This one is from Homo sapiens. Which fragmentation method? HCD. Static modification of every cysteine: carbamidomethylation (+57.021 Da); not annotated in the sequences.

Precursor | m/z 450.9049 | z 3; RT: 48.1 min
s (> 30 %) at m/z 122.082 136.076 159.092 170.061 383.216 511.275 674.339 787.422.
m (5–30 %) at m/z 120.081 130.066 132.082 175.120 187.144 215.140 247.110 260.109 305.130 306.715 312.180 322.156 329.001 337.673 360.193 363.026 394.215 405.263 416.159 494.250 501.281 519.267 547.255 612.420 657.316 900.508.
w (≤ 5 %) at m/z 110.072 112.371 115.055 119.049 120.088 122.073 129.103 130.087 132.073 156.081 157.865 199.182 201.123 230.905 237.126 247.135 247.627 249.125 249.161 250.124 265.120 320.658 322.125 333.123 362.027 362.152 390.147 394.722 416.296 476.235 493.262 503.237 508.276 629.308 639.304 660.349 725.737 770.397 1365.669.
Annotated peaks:
| m/z | ion |
|---|---|
| 175.120 | y1 +R |
| 312.180 | y2 +H |
| 383.216 | y3 +A |
| 511.275 | y4 +Q |
| 674.339 | y5 +Y |
| 337.673 | y5^2 |
| 787.422 | y6 +L |
| 394.215 | y6^2 |
| 900.508 | y7 +L |
| 501.281 | y8^2 +T |
| 493.262 | y4-H2O |
| 494.250 | y4-NH3 |
| 247.627 | y4-NH3^2 |
| 657.316 | y5-NH3 |
| 770.397 | y6-NH3 |
| 322.156 | a2 |
| 187.144 | int(TL-CO) |
| 215.140 | int(TL) |
| 237.126 | int(YT-CO) |
| 247.110 | int(YT-H2O) |
| 265.120 | int(YT) |
| 110.072 | immonium H |
| 136.076 | immonium Y |
| 159.092 | immonium W |
Best candidate: WYTLLYQAHR
Conf.: high, 99%
Mods: none
Calculated mass: 1349.6881 Da
Precursor error: +3.6 ppm
Matched intensity: 56%
From protein: Neutral alpha-glucosidase AB (GANAB, Q14697)
Taxon: Homo sapiens
Measured neutral mass: 1349.693 Da